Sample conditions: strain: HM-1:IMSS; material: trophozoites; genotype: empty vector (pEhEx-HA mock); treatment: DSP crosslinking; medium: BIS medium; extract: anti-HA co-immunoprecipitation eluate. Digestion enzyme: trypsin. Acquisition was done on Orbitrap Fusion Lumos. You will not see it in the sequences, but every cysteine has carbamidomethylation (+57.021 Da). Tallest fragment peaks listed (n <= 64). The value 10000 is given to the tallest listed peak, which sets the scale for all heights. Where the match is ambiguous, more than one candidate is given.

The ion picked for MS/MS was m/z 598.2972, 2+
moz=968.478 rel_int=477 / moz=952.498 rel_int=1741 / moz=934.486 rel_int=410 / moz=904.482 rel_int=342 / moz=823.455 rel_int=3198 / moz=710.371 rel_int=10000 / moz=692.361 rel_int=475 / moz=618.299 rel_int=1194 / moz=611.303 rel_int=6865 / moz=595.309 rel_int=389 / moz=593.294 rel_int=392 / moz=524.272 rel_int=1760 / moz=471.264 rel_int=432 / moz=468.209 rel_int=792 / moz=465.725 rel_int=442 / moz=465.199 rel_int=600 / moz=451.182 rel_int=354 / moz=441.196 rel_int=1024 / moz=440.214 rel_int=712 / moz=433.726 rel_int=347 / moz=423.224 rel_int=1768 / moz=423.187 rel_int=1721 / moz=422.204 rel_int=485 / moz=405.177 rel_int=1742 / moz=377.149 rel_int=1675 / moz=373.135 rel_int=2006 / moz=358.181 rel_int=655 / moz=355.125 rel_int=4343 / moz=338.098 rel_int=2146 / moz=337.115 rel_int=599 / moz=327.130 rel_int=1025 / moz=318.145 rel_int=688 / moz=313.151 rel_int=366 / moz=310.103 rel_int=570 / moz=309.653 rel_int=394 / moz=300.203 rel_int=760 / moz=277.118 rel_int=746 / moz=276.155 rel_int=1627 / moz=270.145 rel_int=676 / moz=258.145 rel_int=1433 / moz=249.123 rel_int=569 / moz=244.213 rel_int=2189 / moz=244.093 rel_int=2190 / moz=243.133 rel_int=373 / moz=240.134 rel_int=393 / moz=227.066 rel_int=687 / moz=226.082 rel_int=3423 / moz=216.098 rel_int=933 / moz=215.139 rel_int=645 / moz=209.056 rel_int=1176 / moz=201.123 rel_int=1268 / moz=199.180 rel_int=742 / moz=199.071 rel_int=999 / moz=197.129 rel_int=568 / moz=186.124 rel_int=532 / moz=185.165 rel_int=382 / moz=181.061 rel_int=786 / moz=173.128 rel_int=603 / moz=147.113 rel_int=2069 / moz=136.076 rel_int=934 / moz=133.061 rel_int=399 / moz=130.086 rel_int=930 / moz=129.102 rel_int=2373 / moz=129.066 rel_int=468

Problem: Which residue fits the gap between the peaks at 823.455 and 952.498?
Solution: The spacing comes out at 129.043. That corresponds to glutamate (E), residue mass 129.043.

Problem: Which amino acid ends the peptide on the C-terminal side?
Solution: Lysine, i.e. K.

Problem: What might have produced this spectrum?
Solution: ENEIVSTFEK - 0.99

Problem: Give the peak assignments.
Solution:
m/z 129.102: y1-H2O
m/z 130.086: y1-NH3
m/z 147.113: y1
m/z 215.139: int EI-CO
m/z 216.098: a2
m/z 226.082: b2-H2O
m/z 227.066: b2-NH3
m/z 243.133: int EI
m/z 244.093: b2
m/z 249.123: int TF
m/z 258.145: y2-H2O
m/z 276.155: y2
m/z 277.118: int FE
m/z 355.125: b3-H2O
m/z 373.135: b3
m/z 423.224: y3
m/z 465.199: int STFE
m/z 468.209: b4-H2O
m/z 524.272: y4
m/z 593.294: y5-H2O
m/z 611.303: y5
m/z 692.361: y6-H2O
m/z 710.371: y6
m/z 823.455: y7
m/z 934.486: y8-H2O
m/z 952.498: y8

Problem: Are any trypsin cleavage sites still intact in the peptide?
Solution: There are none.